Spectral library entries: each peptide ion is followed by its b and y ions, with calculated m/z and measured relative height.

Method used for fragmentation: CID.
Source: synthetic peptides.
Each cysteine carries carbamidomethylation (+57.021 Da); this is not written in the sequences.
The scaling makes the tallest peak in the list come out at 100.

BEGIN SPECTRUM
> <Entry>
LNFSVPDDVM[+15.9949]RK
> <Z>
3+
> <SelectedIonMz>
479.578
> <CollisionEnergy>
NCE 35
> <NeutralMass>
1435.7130
605.300	100 y10++
531.766	32 y9++
662.322	18 y11++
438.716	17 y7++
488.250	17 y8++
228.134	11 b2
375.203	4 b3
332.676	3 y5++
275.163	2 y4++
462.235	2 b4
END SPECTRUM

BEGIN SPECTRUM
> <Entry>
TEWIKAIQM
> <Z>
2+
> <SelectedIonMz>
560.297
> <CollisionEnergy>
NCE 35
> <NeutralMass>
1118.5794
889.496	100 y7
842.477	65 b7
231.098	43 b2
970.536	34 b8
590.333	32 y5
485.771	30 b8++
703.417	30 y6
417.177	24 b3
530.261	24 b4
278.117	22 y2
445.252	18 y7++
729.393	6 b6
462.238	5 y4
658.356	5 b5
391.201	3 y3
421.742	2 b7++
END SPECTRUM

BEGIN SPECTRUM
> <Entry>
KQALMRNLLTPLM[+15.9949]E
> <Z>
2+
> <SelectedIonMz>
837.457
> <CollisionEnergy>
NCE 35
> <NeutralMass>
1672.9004
1169.682	100 b10
505.233	71 y4
1068.635	53 b9
763.931	39 b13++
606.280	32 y5
690.413	16 b12++
441.282	15 b4
295.096	14 y2
955.551	11 b8
1379.819	6 b12
773.410	5 y13++
1417.754	5 y12
728.424	4 b6
1102.593	4 y9
1233.633	4 y10
408.180	3 y3
719.364	3 y6
585.345	2 b10++
633.871	2 b11++
1346.717	2 y11
1545.813	2 y13
572.323	1 b5
END SPECTRUM

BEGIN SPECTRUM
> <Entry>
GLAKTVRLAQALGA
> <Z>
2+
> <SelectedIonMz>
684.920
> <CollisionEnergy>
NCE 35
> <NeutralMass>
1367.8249
611.885	100 b12++
640.396	53 b13++
555.343	31 b11++
910.583	20 b9
999.595	20 y10
519.825	16 b10++
1038.642	12 b10
898.547	8 y9
726.462	7 b7
799.478	7 y8
839.546	7 b8
1109.679	7 b11
599.867	6 y12++
656.409	6 y13++
564.348	5 y11++
570.361	5 b6
459.256	4 y5
471.293	4 b5
242.150	3 b3
370.245	3 b4
455.795	3 b9++
260.160	2 y3
643.377	2 y7
1127.690	2 y11
331.198	1 y4
500.301	1 y10++
530.293	1 y6
END SPECTRUM

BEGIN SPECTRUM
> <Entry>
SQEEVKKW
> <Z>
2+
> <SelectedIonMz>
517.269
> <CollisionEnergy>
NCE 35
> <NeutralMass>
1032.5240
818.441	100 y6
829.441	84 b7
409.724	58 y6++
216.098	57 b2
333.192	49 y2
415.224	43 b7++
689.398	42 y5
205.097	35 y1
461.287	34 y3
560.355	31 y4
474.183	30 b4
573.251	27 b5
345.140	20 b3
473.753	13 y7++
701.346	11 b6
280.681	1 y4++
351.177	1 b6++
END SPECTRUM

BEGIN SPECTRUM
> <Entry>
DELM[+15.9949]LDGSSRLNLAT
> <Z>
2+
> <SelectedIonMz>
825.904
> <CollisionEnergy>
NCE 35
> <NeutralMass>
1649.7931
766.375	100 b14++
730.856	46 b13++
674.314	11 b12++
1233.578	11 b11
1347.621	10 b12
1033.527	9 y10
1120.494	8 b10
703.869	6 y13++
733.307	6 b6
918.500	6 y9
1146.611	6 y11
687.415	5 y6
774.447	5 y7
1460.705	5 b13
505.196	4 b4
618.280	4 b5
877.361	3 b8
358.161	2 b3
531.314	2 y5
617.293	2 b11++
790.329	2 b7
861.479	2 y8
418.230	1 y4
647.327	1 y12++
768.390	1 y14++
964.393	1 b9
1293.647	1 y12
END SPECTRUM